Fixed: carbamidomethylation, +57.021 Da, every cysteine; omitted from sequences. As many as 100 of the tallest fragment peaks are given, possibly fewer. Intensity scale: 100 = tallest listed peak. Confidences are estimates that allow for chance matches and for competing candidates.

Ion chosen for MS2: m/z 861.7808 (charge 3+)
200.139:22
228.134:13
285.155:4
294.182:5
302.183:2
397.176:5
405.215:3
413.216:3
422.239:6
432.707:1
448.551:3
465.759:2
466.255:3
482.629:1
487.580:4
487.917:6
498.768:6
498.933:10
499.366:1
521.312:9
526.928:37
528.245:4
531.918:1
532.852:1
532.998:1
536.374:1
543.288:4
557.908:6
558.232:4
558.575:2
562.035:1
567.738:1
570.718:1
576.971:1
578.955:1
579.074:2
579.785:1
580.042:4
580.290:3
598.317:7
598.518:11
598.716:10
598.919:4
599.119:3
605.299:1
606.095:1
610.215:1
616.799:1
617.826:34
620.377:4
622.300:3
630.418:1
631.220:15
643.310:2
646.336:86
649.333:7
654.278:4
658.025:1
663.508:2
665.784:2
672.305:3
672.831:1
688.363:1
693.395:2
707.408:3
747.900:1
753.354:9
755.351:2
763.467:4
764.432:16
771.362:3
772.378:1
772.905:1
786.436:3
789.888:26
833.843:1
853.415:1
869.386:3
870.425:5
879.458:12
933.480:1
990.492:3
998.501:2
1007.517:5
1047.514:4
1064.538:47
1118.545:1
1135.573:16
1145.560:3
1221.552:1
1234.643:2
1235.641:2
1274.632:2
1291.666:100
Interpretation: (carb)-KTENNNHINLKVAGQDGSVVQFK
Conf.: confident, 99%
Other candidates: none
Modifications: carbamylation on the N-terminus
Chemical formula: C110H179N35O37
Monoisotopic mass: 2582.3201 Da
Mass error: +0.2 ppm
Order taken from the database: K1-K11, F22-K23
Labelled peaks: 228.134 (internal VAG), 294.182 (y(2)), 302.183 (y(5)-NH3(2+)), 405.215 (y(3)-NH3), 422.239 (y(3)), 521.312 (y(4)), 617.826 (y(12)(2+)), 620.377 (y(5)), 707.408 (y(6)), 764.432 (y(7)), 786.436 (y(15)-H2O(2+)), 879.458 (y(8)), 990.492 (y(9)-NH3), 1007.517 (y(9)), 1047.514 (y(10)-NH3), 1064.538 (y(10)), 1118.545 (y(11)-NH3), 1135.573 (y(11)), 1234.643 (y(12)), 1235.641 (y(12) M+1)

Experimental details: Species: Homo sapiens. Sample details: strain: U2OS; treatment: untreated; time: 0 h; extract: His10-SUMO-2 conjugate purification (denaturing). MS/MS fragmentation: HCD.